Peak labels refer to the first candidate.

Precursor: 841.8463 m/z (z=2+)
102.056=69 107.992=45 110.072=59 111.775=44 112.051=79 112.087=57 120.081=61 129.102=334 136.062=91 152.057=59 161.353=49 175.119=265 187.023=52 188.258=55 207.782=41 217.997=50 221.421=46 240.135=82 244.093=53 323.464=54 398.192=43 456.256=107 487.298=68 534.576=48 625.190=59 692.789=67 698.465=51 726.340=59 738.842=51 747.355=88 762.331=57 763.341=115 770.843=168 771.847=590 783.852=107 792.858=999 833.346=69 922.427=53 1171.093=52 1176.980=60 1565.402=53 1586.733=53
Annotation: no assignments
Peptide: unidentified

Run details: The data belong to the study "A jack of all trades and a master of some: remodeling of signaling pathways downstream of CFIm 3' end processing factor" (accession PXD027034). Species of origin: Homo sapiens. Sample conditions: material: cultured cells (cell line). Tandem mass spectra were obtained on Q Exactive HF.